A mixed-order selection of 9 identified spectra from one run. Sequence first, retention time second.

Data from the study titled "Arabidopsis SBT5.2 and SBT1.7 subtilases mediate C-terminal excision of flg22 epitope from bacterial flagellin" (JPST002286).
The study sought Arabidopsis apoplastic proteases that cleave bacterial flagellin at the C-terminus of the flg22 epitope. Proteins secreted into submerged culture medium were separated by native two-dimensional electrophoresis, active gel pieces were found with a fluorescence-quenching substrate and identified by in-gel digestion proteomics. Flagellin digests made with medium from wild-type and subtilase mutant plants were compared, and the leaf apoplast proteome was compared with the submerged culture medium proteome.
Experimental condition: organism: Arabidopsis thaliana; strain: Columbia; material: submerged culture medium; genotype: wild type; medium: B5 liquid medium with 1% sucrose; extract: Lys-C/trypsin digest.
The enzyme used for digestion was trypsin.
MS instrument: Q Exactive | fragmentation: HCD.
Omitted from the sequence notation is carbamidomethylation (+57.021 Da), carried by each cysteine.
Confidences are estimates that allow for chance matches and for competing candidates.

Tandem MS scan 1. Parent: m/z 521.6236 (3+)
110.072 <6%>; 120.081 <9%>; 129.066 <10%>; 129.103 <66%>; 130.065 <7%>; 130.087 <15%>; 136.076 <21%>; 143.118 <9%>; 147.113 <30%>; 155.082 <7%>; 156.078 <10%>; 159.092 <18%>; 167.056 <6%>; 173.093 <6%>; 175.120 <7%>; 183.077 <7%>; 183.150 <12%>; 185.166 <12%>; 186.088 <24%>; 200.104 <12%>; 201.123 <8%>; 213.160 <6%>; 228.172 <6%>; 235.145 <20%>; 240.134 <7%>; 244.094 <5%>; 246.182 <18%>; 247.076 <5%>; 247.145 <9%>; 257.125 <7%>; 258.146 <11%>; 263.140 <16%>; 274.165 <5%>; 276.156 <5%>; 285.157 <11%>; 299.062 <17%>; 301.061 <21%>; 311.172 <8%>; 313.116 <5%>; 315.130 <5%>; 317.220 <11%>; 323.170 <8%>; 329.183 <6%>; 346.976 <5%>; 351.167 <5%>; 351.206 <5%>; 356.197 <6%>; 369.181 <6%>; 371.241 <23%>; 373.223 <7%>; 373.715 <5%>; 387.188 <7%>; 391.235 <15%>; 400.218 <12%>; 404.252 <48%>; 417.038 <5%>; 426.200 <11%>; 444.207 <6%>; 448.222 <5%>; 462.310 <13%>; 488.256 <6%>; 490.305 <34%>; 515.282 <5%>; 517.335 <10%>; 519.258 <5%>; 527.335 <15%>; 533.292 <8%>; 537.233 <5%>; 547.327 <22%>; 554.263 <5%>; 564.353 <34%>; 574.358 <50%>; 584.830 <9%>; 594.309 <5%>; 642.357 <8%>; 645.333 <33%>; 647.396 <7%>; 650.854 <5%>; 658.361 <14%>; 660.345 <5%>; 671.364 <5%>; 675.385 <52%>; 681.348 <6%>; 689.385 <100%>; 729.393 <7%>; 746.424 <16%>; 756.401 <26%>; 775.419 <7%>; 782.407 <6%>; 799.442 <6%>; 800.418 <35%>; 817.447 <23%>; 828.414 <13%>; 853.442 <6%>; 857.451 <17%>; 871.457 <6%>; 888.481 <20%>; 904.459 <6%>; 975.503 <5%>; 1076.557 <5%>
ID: KVYVGQAQDGISAVK (99%)
Fragment ions: 129.103 = y1-H2O; 130.087 = y1-NH3; 136.076 = immonium Y; 147.113 = y1; 186.088 = internal GQ; 200.104 = internal QA; 201.123 = internal IS; 228.172 = b2; 235.145 = internal VY-CO; 240.134 = internal GIS-H2O; 244.094 = internal QD; 246.182 = y2; 257.125 = internal GQA; 258.146 = internal GIS; 263.140 = internal VY; 274.165 = b5 2+; 285.157 = internal VGQ; 315.130 = internal AQD; 317.220 = y3; 329.183 = internal GISA; 356.197 = internal VGQA; 373.223 = b3-H2O; 373.715 = b7 2+; 391.235 = b3; 400.218 = y8-H2O 2+; 404.252 = y4; 448.222 = internal YVGQ; 462.310 = a4; 490.305 = b4; 517.335 = y5; 547.327 = b5; 574.358 = y6; 658.361 = b6-NH3; 675.385 = b6; 689.385 = y7; 729.393 = b7-NH3; 746.424 = b7; 799.442 = y8-H2O; 800.418 = y8-NH3; 817.447 = y8; 857.451 = b8-NH3; 871.457 = y9-NH3; 888.481 = y9
Apparently also in the isolation window: KMDLTAEELKEEK, 3+, precursor 521.94. Ions: 276.156 = y2; 488.256 = b4; 533.292 = y4; 660.345 = b6; 775.419 = y6; 975.503 = y8; 1076.557 = y9
RT (min): 25.7

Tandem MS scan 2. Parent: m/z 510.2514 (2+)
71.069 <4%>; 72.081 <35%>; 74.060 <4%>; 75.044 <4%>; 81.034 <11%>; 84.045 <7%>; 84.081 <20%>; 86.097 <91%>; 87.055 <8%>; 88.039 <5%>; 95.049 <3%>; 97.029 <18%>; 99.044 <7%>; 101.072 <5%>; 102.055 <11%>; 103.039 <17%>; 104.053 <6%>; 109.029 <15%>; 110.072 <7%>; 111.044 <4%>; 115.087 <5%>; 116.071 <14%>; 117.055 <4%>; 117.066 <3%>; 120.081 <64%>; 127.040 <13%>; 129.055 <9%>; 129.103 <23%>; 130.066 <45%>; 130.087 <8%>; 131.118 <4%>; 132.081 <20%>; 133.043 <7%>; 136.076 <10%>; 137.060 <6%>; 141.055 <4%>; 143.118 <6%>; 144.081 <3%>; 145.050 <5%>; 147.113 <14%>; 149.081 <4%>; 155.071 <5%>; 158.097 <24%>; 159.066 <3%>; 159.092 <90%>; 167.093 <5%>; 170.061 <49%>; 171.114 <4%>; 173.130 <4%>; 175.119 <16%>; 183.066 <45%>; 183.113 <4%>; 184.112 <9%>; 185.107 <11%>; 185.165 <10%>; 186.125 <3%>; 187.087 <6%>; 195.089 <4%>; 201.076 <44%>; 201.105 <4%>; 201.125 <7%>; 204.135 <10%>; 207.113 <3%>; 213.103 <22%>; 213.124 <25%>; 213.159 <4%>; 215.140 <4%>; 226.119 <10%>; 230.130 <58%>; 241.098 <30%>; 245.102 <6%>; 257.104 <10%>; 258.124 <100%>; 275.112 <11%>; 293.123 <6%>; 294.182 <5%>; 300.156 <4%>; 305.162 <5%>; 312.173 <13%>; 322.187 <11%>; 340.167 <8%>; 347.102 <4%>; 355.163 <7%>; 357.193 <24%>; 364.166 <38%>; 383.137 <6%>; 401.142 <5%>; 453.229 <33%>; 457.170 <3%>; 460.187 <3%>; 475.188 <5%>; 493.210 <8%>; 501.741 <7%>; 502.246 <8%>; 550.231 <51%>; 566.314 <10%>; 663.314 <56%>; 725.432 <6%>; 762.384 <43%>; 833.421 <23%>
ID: WAVLGECGK (99%)
Fragment ions: 72.081 = immonium V; 84.045 = immonium E-H2O; 84.081 = immonium K-NH3; 86.097 = immonium L/I; 102.055 = immonium E; 129.103 = y1-H2O; 130.087 = y1-NH3; 133.043 = immonium C(cam); 143.118 = internal AV-CO; 147.113 = y1; 159.092 = immonium W; 171.114 = internal AV; 185.165 = internal VL-CO; 186.125 = y2-H2O; 204.135 = y2; 213.159 = internal VL; 230.130 = a2; 258.124 = b2; 300.156 = internal LGE; 347.102 = internal GEC; 357.193 = b3; 364.166 = y3; 460.187 = internal LGEC; 493.210 = y4; 501.741 = p-NH3 2+; 502.246 = p-NH3 2+ iso1; 550.231 = y5; 663.314 = y6; 762.384 = y7; 833.421 = y8
RT (min): 35.0

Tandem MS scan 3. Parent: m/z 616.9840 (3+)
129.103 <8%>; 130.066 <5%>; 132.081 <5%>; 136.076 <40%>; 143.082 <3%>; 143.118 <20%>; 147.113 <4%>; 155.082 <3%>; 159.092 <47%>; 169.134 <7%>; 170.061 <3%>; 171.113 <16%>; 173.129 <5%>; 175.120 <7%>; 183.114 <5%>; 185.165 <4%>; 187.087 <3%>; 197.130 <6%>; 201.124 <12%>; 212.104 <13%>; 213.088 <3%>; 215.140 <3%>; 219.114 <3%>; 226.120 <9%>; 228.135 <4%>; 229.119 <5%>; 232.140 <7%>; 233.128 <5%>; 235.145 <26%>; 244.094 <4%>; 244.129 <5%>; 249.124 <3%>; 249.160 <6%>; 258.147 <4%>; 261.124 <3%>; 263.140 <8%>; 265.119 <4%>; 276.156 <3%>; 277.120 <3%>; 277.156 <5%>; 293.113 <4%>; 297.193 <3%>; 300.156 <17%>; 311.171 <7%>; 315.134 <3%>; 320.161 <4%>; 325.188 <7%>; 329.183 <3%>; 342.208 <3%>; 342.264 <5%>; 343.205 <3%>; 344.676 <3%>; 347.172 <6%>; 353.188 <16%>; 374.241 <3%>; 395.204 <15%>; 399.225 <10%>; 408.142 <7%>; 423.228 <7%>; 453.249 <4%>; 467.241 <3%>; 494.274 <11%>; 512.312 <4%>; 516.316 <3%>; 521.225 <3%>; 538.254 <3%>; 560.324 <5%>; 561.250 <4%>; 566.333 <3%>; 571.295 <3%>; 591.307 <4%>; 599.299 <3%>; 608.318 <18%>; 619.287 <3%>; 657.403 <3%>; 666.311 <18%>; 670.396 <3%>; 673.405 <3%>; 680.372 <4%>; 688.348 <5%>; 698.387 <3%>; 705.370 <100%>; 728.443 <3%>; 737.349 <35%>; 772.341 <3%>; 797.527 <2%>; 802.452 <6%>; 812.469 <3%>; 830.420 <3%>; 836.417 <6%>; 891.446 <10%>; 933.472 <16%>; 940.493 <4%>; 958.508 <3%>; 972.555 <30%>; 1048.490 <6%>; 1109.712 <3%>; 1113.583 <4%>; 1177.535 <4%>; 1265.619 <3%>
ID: AATVQLGGPYWPNVYGR (99%)
Fragment ions: 136.076 = immonium Y; 143.082 = b2; 143.118 = internal LG-CO; 155.082 = internal GP; 159.092 = immonium W; 171.113 = internal LG; 173.129 = internal TV-CO; 175.120 = y1; 183.114 = internal TV-H2O; 201.124 = internal TV; 212.104 = internal PN; 226.120 = b3-H2O; 228.135 = internal VQ; 232.140 = y2; 233.128 = internal PY-CO; 235.145 = internal VY-CO; 244.129 = b3; 261.124 = internal PY; 263.140 = internal VY; 311.171 = internal PNV; 320.161 = internal VYG; 325.188 = b4-H2O; 329.183 = internal TVQ; 344.676 = y6-NH3 2+; 353.188 = y6 2+; 395.204 = y3; 453.249 = b5-H2O; 494.274 = y4; 561.250 = internal YWPN; 566.333 = b6-H2O; 608.318 = y5; 680.372 = b8-H2O; 688.348 = y6-NH3; 698.387 = b8; 705.370 = y6; 891.446 = y7; 940.493 = b10-H2O; 958.508 = b10; 1265.619 = y11
RT (min): 61.5

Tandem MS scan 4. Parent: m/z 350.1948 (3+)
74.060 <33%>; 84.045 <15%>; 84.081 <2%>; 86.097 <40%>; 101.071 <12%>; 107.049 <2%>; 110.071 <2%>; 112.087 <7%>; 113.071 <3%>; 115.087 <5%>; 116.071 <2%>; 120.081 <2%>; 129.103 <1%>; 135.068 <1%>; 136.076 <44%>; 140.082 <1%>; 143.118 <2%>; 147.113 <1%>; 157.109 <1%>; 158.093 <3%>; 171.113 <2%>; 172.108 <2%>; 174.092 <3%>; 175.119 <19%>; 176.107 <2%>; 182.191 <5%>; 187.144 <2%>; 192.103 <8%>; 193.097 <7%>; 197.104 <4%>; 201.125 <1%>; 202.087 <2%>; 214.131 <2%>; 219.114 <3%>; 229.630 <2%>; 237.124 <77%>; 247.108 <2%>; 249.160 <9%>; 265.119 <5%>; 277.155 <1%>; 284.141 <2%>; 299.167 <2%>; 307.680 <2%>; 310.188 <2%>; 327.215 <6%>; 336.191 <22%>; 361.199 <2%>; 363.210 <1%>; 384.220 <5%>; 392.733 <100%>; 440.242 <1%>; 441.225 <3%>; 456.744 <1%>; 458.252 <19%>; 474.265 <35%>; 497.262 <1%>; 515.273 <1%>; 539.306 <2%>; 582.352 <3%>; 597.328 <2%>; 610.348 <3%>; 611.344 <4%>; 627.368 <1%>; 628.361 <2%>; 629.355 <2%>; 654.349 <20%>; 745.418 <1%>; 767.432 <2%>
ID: TYLGRPWR (99%)
Fragment ions: 74.060 = a1; 86.097 = immonium L/I; 112.087 = immonium R-NH3; 136.076 = immonium Y; 143.118 = internal LG-CO; 157.109 = y1-H2O; 158.093 = y1-NH3; 171.113 = internal LG; 175.119 = y1; 214.131 = internal GR; 229.630 = y3 2+; 237.124 = a2; 247.108 = b2-H2O; 249.160 = internal YL-CO; 265.119 = b2; 277.155 = internal YL; 284.141 = internal PW; 299.167 = y4-NH3 2+; 307.680 = y4 2+; 327.215 = internal LGR; 336.191 = y5 2+; 361.199 = y2; 384.220 = y6-NH3 2+; 392.733 = y6 2+; 440.242 = y3-H2O; 441.225 = y3-NH3; 458.252 = y3; 474.265 = y7 2+; 497.262 = internal GRPW; 597.328 = y4-NH3; 654.349 = y5-NH3; 767.432 = y6-NH3
RT (min): 26.7

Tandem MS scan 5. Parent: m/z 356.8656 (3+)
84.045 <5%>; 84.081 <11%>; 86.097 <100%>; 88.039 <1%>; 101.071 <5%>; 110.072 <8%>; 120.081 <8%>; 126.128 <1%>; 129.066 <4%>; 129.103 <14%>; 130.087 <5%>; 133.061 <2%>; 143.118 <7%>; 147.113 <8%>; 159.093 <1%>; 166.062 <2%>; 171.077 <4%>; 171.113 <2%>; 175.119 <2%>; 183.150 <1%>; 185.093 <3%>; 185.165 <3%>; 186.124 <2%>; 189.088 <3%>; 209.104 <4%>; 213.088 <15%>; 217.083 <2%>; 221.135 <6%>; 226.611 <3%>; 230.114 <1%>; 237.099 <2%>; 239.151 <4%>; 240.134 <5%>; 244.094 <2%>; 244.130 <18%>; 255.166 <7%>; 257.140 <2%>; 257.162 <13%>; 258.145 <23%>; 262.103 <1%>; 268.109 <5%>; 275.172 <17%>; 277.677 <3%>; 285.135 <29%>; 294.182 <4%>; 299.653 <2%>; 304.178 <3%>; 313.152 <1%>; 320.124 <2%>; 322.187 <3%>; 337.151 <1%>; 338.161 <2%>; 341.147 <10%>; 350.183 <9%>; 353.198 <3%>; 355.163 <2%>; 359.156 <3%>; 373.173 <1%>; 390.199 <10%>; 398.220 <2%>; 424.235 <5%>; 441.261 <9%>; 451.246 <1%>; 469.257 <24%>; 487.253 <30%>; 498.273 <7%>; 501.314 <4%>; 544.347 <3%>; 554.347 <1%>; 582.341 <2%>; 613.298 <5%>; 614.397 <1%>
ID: FHALLPDQK (99%)
Fragment ions: 84.045 = immonium Q-NH3; 84.081 = immonium K-NH3; 86.097 = immonium L/I; 88.039 = immonium D; 101.071 = immonium Q; 110.072 = immonium H; 120.081 = immonium F; 129.103 = y1-H2O; 130.087 = y1-NH3; 147.113 = y1; 185.093 = internal PD-CO; 209.104 = internal HA; 213.088 = internal PD; 244.094 = internal DQ; 244.130 = y4 2+; 257.140 = a2; 257.162 = y2-H2O; 258.145 = y2-NH3; 275.172 = y2; 285.135 = b2; 322.187 = internal HAL; 338.161 = b3-H2O; 341.147 = internal PDQ; 373.173 = y3-NH3; 390.199 = y3; 441.261 = a4; 451.246 = b4-H2O; 469.257 = b4; 487.253 = y4; 554.347 = a5; 582.341 = b5
RT (min): 27.2

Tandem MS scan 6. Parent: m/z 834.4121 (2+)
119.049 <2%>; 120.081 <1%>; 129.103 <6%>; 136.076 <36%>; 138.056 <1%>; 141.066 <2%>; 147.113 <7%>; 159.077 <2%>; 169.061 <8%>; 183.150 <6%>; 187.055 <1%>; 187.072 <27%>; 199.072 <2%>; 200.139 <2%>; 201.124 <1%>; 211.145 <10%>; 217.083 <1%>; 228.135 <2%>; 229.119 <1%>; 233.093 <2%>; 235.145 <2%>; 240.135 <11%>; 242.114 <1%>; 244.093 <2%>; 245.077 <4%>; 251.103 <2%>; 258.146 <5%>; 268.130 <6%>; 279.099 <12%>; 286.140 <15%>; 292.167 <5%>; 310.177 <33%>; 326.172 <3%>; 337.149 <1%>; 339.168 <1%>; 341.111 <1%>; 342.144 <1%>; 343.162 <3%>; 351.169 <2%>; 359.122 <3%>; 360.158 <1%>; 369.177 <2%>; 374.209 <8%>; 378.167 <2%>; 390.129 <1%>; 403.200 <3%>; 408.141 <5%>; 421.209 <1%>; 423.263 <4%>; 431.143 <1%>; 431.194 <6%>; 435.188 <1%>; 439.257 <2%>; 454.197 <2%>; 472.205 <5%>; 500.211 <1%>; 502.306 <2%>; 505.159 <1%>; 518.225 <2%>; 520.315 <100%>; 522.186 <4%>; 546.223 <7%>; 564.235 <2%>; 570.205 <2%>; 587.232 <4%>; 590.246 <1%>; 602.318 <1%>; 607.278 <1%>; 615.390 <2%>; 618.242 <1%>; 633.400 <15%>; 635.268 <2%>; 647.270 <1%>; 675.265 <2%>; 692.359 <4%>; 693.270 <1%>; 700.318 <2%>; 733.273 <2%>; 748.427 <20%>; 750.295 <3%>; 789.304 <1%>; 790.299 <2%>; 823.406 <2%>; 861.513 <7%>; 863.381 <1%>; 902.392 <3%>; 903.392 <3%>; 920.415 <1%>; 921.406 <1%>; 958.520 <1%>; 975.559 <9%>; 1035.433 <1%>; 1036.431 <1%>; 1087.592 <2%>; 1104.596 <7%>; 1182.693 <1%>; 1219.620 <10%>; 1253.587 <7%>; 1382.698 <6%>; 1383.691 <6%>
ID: EGVYDENIDIPIYK (99%)
Fragment ions: 129.103 = y1-H2O; 136.076 = immonium Y; 147.113 = y1; 159.077 = a2; 169.061 = b2-H2O; 183.150 = internal IP-CO; 187.072 = b2; 200.139 = internal NI-CO; 201.124 = internal ID-CO; 211.145 = internal IP; 217.083 = internal DE-CO; 228.135 = internal NI; 229.119 = internal ID; 244.093 = internal EN; 245.077 = internal DE; 251.103 = internal YD-CO; 258.146 = a3; 268.130 = b3-H2O; 279.099 = internal YD; 286.140 = b3; 292.167 = y2-H2O; 310.177 = y2; 326.172 = internal DIP; 341.111 = internal DEN-H2O; 343.162 = internal NID; 359.122 = internal DEN; 374.209 = internal PIY; 378.167 = internal VYD; 390.129 = internal YDE-H2O; 408.141 = internal YDE; 423.263 = y3; 431.194 = b4-H2O; 435.188 = internal GVYD; 439.257 = internal IDIP; 472.205 = internal DENI; 502.306 = y4-H2O; 520.315 = y4; 522.186 = internal YDEN; 546.223 = b5-H2O; 564.235 = b5; 633.400 = y5; 675.265 = b6-H2O; 693.270 = b6; 748.427 = y6; 789.304 = b7-H2O; 790.299 = b7-NH3; 861.513 = y7; 902.392 = b8-H2O; 903.392 = b8-H2O iso1; 958.520 = y8-NH3; 975.559 = y8; 1035.433 = b9; 1036.431 = b9 iso1; 1104.596 = y9; 1219.620 = y10; 1382.698 = y11; 1383.691 = y11 iso1
RT (min): 57.7

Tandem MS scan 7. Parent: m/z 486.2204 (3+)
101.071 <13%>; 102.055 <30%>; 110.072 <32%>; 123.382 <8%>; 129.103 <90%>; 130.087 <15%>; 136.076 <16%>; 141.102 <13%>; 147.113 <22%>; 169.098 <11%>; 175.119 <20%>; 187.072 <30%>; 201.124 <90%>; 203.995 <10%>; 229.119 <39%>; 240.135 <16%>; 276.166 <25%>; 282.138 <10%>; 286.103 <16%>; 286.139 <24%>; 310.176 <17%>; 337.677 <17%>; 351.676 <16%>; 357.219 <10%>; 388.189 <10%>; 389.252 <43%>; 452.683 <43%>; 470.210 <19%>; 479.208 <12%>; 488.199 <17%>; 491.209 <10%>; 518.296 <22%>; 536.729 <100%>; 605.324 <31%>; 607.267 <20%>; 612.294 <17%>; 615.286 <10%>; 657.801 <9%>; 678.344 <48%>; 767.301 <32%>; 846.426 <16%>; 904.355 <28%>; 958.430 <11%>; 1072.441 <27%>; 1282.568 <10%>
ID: VEGVPAHCHCYK (99%)
Fragment ions: 102.055 = immonium E; 110.072 = immonium H; 129.103 = y1-H2O; 130.087 = y1-NH3; 136.076 = immonium Y; 141.102 = internal PA-CO; 147.113 = y1; 169.098 = internal PA; 187.072 = internal EG; 201.124 = a2; 229.119 = b2; 286.139 = b3; 310.176 = y2; 452.683 = y6 2+; 470.210 = y3; 488.199 = y7 2+; 536.729 = y8 2+; 607.267 = y4; 767.301 = y5; 904.355 = y6; 1072.441 = y8
RT (min): 15.0

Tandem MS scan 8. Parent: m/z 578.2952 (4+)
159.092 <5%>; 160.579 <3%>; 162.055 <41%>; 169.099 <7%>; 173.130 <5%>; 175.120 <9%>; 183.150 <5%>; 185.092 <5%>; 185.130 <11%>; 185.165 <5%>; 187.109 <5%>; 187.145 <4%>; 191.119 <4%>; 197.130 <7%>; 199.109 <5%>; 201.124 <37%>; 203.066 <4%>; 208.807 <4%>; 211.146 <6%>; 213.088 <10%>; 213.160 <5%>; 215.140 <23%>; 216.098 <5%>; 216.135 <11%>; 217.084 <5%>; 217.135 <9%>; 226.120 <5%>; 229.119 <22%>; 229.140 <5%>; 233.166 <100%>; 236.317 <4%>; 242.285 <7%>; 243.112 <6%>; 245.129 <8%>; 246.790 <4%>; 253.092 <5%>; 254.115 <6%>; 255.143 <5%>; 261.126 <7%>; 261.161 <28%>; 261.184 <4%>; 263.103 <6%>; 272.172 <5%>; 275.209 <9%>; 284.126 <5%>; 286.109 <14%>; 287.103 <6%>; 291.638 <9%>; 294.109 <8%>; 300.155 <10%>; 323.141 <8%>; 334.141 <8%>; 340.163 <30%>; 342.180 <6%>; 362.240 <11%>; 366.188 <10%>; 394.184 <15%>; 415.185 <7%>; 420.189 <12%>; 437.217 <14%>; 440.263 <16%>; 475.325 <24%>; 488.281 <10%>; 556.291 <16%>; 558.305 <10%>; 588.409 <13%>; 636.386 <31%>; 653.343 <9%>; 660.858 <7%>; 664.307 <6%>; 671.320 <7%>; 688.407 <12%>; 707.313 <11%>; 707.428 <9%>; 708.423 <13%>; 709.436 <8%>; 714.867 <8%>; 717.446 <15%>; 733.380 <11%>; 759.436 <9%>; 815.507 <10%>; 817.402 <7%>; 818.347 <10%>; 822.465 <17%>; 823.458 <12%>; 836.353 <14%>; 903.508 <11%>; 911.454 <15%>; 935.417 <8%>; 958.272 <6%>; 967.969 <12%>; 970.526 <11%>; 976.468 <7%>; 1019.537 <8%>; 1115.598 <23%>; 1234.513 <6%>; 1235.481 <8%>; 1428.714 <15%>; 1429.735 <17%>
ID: FIVEAANHPTDPDADEILSKK (99%)
Fragment ions: 233.166 = a2; 261.161 = b2; 275.209 = y2; 284.126 = internal PDA; 300.155 = internal VEA; 362.240 = y3; 394.184 = internal AANH; 475.325 = y4; 558.305 = y10 2+; 588.409 = y5; 714.867 = y13 2+; 717.446 = y6; 903.508 = y8; 911.454 = y17 2+; 1115.598 = y10; 1428.714 = y13
RT (min): 40.8

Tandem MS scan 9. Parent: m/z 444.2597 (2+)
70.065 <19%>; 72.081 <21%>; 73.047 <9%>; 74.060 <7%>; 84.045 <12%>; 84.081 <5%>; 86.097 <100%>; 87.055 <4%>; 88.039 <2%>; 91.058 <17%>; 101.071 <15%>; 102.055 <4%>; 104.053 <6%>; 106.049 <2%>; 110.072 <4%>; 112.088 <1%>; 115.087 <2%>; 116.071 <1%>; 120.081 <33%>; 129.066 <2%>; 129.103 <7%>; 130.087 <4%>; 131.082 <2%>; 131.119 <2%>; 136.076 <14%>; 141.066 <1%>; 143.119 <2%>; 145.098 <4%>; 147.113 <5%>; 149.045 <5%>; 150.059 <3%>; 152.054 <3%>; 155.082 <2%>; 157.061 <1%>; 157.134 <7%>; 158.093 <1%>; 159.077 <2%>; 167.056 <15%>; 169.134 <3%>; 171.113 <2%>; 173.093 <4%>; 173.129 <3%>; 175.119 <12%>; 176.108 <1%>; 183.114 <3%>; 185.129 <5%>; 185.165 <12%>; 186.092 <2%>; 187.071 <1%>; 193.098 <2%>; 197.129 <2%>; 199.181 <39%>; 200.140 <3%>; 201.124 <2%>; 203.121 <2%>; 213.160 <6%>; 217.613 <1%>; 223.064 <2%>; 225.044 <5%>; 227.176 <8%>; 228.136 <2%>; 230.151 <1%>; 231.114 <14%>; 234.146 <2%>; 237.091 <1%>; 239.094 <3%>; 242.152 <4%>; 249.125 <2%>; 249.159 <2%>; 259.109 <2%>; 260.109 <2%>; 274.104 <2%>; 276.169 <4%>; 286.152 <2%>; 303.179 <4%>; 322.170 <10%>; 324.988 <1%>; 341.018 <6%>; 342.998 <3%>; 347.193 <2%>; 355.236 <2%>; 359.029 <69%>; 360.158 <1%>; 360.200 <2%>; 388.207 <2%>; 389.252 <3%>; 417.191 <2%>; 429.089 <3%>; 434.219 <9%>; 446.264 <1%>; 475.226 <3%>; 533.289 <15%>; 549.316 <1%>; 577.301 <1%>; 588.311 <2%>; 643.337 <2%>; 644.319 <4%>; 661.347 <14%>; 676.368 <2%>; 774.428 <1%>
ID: LLQVMQR (99%)
Fragment ions: 72.081 = immonium V; 84.045 = immonium Q-NH3; 86.097 = immonium L/I; 101.071 = immonium Q; 104.053 = immonium M; 112.088 = immonium R-NH3; 158.093 = y1-NH3; 175.119 = y1; 199.181 = a2; 227.176 = b2; 286.152 = y2-NH3; 303.179 = y2; 355.236 = b3; 417.191 = y3-NH3; 434.219 = y3; 533.289 = y4; 644.319 = y5-NH3; 661.347 = y5; 774.428 = y6
RT (min): 28.1